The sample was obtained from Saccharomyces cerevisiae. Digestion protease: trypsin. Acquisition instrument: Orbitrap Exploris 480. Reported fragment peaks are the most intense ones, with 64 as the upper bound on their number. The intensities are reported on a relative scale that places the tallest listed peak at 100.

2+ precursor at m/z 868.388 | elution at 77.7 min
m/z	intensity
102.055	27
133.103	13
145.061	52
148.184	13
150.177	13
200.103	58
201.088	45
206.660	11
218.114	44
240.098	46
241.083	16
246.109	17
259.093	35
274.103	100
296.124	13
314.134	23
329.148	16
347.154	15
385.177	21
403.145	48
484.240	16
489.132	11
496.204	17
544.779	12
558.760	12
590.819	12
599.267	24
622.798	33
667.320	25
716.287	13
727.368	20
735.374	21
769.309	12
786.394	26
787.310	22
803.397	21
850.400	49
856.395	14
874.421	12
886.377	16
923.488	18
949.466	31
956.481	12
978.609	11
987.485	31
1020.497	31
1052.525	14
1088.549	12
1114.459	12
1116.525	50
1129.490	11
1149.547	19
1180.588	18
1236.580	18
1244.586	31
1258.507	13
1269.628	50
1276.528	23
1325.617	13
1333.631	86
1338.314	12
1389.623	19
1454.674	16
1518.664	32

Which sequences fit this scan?
* SGEEPSEAVDKM(+15.99)IEQA (confidence 0.99)

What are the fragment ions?
102.055,immonium E
145.061,b2
200.103,y2-H2O
201.088,y2-NH3
218.114,y2
241.083,int. EE-H2O
246.109,a3
259.093,int. EE
274.103,b3
296.124,int. EPS-H2O
314.134,int. EPS
329.148,y3-H2O
347.154,y3
403.145,b4
484.240,int. PSEAV
599.267,int. PSEAVD
667.320,y12++
735.374,y6
769.309,b8-H2O
786.394,y7-CH4SO
787.310,b8
850.400,y7
886.377,b9
949.466,y8
1020.497,y9
1129.490,b11
1149.547,y10
1236.580,y11
1269.628,y12-CH4SO
1276.528,b12
1325.617,b13-CH4SO
1333.631,y12
1389.623,b13
1454.674,b14-CH4SO
1518.664,b14

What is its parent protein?
Mitochondrial escape protein 2 (YME2, P32843), residues 672 to 687.

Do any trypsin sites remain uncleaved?
1 left uncut: after K11.